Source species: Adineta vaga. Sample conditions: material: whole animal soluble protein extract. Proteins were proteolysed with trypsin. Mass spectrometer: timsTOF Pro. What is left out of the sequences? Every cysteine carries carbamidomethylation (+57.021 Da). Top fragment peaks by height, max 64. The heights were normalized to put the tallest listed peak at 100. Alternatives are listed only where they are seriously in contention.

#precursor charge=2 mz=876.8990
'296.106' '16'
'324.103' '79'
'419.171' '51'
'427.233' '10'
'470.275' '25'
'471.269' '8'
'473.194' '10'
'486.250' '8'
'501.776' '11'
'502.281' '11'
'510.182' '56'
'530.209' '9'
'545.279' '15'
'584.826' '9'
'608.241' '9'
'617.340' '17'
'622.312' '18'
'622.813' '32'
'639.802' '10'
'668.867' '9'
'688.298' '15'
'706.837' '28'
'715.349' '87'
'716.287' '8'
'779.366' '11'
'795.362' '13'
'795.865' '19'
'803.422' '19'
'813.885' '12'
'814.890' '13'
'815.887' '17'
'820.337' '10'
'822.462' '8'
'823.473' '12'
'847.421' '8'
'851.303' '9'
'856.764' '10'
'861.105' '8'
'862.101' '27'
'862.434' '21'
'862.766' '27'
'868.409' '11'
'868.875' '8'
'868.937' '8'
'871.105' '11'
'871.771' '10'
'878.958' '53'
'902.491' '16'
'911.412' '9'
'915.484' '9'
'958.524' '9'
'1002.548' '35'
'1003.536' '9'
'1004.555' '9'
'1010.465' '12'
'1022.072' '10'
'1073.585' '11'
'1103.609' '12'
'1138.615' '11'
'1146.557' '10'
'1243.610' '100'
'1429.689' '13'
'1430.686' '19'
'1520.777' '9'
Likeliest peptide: YCWPEDVWFHVSK
Match confidence: 99%
Modified residues: only the fixed ones | Error: +3.9 ppm | Share of listed intensity explained: 45% | Cleavages seen: 8 of 12 | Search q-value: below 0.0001 | Neutral mass: 1751.783 Da | Order taken from the database: E5-D6, H10-K13
Assigned peaks:
- y10, 1243.61
- y11 2+, 715.35
- b2, 324.10
- b3, 510.18
- y11-NH3 2+, 706.84
- y4, 470.28
- y11 M+1, 1430.69
- y6, 803.42
- y12 2+ M+1, 795.87
- y10 2+, 622.31
- y5, 617.34
- y7, 902.49
- a2, 296.11
- y11, 1429.69
- y12 2+, 795.36
- y9, 1146.56
- b6, 851.30